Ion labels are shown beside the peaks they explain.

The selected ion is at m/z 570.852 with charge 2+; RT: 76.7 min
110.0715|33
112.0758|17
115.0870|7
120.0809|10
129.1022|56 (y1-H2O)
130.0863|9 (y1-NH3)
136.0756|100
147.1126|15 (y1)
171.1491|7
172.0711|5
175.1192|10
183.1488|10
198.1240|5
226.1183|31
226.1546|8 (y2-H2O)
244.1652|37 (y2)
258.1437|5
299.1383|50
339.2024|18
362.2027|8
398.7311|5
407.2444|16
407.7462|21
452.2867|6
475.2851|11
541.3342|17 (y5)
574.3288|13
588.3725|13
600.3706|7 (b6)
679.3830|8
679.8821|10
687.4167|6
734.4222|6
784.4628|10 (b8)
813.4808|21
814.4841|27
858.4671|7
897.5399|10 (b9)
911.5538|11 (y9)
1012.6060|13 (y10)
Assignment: KTGSLLPSLPK (prob. 99%)
Formula: C52H93N13O15
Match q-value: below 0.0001
Order not fixed by the main ion series: G3-L6, P7-S8

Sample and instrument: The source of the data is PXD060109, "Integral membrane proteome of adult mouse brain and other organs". organism=Mus musculus. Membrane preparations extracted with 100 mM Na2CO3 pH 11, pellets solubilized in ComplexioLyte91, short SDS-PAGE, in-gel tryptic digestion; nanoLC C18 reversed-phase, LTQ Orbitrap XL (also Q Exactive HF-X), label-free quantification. Experimental condition: genotype: wild type; material: kidney; extract: integral membrane fraction (carbonate-extracted); time: adult. Proteins were subjected to digestion with trypsin.